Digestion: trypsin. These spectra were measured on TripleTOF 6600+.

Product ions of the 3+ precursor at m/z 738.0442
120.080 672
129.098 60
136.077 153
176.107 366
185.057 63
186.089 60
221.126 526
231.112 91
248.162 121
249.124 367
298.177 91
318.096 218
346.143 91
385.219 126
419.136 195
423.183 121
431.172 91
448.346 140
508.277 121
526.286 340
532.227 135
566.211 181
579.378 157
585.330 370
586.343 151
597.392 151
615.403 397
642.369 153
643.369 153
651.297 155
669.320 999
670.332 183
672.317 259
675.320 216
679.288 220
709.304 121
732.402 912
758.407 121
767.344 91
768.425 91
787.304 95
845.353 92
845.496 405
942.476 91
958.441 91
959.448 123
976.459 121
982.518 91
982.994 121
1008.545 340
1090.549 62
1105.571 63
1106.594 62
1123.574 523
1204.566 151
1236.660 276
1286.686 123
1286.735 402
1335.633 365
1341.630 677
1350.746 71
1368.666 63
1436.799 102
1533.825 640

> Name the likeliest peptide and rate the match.
FTDSDIPSLLDYIFSLHTK
P(correct): 0.99

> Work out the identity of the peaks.
120.08,Imm-F
136.08,Imm-Y
221.13,a(2)
231.11,b(2)-18
248.16,y(2)
249.12,b(2)
298.18,IPS internal
346.14,b(3)-18
385.22,y(3)
526.29,PSLLD internal
566.21,b(5)
585.33,y(5)
651.30,a(6)
679.29,b(6)
732.40,y(6)
758.41,y(13)-18(2+)
845.35,b(8)-18
845.50,y(7)
958.44,b(9)-18
976.46,b(9)
982.52,y(17)(2+)
982.99,b(17)(2+)
1008.55,y(8)
1105.57,y(9)-18
1123.57,y(9)
1204.57,b(11)
1236.66,y(10)
1436.80,y(12)
1533.83,y(13)

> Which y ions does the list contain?
y2, y3, y5, y6, y7, y8, y9, y10, y12, y13 and y17.

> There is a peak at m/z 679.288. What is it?
m/z 679.288 is identified as b(6), representing the first 6 residues (FTDSDI), charge 1+.